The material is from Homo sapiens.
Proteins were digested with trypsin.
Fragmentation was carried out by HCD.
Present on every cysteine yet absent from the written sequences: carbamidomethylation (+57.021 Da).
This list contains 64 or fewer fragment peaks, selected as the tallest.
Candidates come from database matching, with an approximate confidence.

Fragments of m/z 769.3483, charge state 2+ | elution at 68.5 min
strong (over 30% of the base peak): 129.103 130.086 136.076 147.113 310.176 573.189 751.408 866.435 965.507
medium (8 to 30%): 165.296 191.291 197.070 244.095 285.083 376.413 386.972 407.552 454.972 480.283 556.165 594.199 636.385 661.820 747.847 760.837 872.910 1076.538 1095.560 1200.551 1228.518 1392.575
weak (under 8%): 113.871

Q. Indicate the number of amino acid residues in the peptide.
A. Length: 13 residues.

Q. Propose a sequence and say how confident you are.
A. [Carbamyl]-GDNNEVDDRGLYK - almost certain

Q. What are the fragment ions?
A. y(1) at 147.113, y(2) at 310.176, y(4) at 480.283, y(5) at 636.385, y(6) at 751.408, y(7) at 866.435, y(8) at 965.507, y(11)^2 at 661.820, b(5) at 573.189, b(11) at 1228.518, y(1)-H2O at 129.103, y(1)-NH3 at 130.086, y(9)-H2O at 1076.538, b(5)-NH3 at 556.165, prec-NH3^2 at 760.837, imm. Y at 136.076

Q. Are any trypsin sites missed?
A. The peptide has 1, after R9.

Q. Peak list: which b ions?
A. b5 and b11.

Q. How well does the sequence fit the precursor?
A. Theoretical m/z 769.3475; mass error +1.0 ppm.

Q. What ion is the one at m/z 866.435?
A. m/z 866.435 corresponds to y(7), i.e. the last 7 residues (DDRGLYK), charge 1+.